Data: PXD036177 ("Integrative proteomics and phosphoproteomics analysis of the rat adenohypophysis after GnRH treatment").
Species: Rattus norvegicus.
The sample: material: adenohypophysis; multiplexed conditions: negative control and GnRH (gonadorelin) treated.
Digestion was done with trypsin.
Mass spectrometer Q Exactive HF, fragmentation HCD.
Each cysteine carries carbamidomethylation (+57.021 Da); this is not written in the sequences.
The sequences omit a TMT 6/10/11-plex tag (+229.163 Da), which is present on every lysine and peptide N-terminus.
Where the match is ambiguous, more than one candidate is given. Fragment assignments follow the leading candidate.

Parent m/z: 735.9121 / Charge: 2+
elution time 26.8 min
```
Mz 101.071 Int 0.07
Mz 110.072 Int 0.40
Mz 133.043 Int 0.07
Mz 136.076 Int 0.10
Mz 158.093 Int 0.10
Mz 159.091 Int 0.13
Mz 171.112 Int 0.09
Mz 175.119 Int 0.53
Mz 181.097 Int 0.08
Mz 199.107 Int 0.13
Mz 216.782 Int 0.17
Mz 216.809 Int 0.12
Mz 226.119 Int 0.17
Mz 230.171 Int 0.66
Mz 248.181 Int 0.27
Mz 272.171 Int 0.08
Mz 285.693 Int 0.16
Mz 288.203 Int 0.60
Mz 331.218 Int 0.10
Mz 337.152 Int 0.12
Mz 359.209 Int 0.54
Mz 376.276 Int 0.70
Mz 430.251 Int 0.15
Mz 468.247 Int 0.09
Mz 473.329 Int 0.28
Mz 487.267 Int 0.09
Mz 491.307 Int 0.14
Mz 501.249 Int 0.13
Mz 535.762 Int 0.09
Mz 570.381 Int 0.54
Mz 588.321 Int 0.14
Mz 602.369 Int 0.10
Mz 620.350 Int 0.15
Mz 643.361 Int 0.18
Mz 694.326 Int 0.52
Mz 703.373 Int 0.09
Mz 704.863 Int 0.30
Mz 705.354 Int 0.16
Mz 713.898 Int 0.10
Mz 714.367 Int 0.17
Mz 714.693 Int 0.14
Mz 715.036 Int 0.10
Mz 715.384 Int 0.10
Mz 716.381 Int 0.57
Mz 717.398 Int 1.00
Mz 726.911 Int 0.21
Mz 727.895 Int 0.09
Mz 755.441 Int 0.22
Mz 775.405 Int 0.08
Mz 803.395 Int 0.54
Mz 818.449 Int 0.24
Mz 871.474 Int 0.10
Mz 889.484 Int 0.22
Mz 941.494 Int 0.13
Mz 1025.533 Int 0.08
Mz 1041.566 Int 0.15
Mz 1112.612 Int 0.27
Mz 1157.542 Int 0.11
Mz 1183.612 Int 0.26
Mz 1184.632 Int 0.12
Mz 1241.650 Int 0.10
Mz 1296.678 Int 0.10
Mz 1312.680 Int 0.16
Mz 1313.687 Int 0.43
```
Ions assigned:
* 175.119 = y1
* 288.203 = y2
* 755.441 = y6
* 1041.566 = y9
* 1112.612 = y10
* 359.209 = b1
* 430.251 = b2
* 487.267 = b3
* 588.321 = b4
* 716.381 = b5
* 941.494 = b7
* 1183.612 = b9
* 1296.678 = b10
* 158.093 = y1-NH3
* 331.218 = a1
* 726.911 = parent-H2O²⁺
* 468.247 = internal-PQLQ(deam)
* 101.071 = imm(Q)
* 230.171 = whole tag
Possible peptides:
1. EAGTQPQLQ(deam)IR	95%
Elemental formula: C60[13C]4H108N17[15N]O21
Monoisotopic mass: 1469.8041 Da
Precursor error: +3.8 ppm
Share of listed intensity explained: 35%
Backbone bonds with an ion: 8 of 10
Observed mass: 1469.810 Da